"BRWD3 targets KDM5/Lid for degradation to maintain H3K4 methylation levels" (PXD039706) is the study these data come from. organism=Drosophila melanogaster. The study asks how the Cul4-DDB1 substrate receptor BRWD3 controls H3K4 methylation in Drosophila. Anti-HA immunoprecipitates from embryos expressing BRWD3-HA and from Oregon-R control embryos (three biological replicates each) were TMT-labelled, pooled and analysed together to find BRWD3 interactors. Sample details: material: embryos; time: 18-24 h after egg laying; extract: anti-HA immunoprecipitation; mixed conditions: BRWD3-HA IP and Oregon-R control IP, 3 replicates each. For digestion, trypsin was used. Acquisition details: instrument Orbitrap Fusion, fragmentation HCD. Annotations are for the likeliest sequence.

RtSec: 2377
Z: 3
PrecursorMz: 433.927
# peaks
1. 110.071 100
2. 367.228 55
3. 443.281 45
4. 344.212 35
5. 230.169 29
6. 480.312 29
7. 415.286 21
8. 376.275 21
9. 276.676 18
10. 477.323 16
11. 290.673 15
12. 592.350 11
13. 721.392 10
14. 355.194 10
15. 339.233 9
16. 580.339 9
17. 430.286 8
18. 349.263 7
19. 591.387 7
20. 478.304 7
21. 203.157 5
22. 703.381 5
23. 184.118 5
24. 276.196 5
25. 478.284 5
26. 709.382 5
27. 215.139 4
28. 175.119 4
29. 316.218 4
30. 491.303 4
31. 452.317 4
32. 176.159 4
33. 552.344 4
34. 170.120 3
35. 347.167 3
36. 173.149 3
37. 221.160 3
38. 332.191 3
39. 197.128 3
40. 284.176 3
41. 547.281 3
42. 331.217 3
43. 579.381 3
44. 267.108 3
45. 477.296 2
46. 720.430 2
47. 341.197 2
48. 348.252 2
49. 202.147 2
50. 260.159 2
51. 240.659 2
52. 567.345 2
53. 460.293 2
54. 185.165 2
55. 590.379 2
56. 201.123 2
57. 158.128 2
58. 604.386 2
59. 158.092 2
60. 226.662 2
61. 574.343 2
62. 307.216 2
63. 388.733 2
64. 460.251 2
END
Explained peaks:
  376.275 y1
  477.323 y2
  592.350 y3
  721.392 y4
  367.228 b1
  184.118 b1^2
  480.312 b2
  240.659 b2^2
  579.381 b3
  460.293 y2-17
  574.343 y3-18
  703.381 y4-18
  339.233 a1
  452.317 a2
  110.071 immonium H
  230.169 tag ion
Candidates, best first:
- (+229.16)-HLVEDTK(+229.16) | confident
Molecular formula: C52[13C]8H100N12[15N]2O17
Calculated monoisotopic mass: 1298.7600 Da
Cleavages seen: 6 of 6
From protein: 205 kDa microtubule-associated protein (Map205, P23226)
Residues: 525-531
Organism: Drosophila melanogaster
Order taken from the database: none